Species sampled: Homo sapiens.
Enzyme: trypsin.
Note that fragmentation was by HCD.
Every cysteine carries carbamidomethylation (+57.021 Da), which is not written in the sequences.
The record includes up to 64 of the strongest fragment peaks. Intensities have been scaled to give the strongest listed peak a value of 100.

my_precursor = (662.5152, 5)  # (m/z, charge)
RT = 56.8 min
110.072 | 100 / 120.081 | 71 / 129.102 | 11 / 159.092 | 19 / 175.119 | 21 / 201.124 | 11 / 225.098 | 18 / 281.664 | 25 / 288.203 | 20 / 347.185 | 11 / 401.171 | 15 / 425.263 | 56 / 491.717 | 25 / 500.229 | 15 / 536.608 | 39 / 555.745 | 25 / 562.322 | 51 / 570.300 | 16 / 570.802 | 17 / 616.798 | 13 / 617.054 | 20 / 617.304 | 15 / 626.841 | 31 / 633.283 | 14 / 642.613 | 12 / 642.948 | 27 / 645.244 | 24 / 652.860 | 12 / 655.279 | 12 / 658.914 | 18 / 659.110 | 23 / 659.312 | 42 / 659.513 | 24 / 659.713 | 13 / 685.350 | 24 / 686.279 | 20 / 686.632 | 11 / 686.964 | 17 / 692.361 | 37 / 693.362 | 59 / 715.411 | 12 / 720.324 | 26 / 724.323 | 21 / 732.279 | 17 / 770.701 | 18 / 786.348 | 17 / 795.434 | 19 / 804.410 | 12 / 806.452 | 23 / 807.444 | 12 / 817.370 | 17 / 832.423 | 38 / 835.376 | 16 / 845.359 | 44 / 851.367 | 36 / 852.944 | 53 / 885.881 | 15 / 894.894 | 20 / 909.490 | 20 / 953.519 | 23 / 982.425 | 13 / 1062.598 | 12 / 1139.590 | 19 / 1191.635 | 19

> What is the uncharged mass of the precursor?
Applying (m/z − 1.00728) × 5 yields 3307.540 Da.

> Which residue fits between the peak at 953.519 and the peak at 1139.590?
Observed difference: 186.071. Matching residue: tryptophan (W). Residue mass: 186.079.

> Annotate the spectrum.
175.119 → y1
288.203 → y2
425.263 → y3
562.322 → y4
281.664 → y4++
693.362 → y5
347.185 → y5++
806.452 → y6
953.519 → y7
1139.590 → y8
570.300 → y8++
626.841 → y9++
692.361 → y10++
804.410 → y12++
536.608 → y12+++
645.244 → b5
732.279 → b6
845.359 → b7
982.425 → b8
491.717 → b8++
555.745 → b9++
720.324 → b12++
851.367 → b14++
894.894 → b15++
642.613 → b16+++
885.881 → b15-H2O++
817.370 → a7
658.914 → p-H2O^5
659.110 → p-NH3^5
201.124 → internal SL
225.098 → internal SH
110.072 → imm H
120.081 → imm F
159.092 → imm W
570.802 → y8++ iso1
642.948 → b16+++ iso1
659.312 → p-NH3^5 iso1
659.513 → p-NH3^5 iso2
659.713 → p-NH3^5 iso3

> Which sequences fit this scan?
  ERDEDSLHQTDLFDSHMLWFLMHHLR (confidence 99%)

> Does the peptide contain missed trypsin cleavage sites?
1, C-terminal to R2.

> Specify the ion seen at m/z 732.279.
m/z 732.279: b6, the first 6 residues (ERDEDS), charge 1+.

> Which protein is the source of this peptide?
DDB1- and CUL4-associated factor 8 (DCAF8, Q5TAQ9), residues 528 to 553.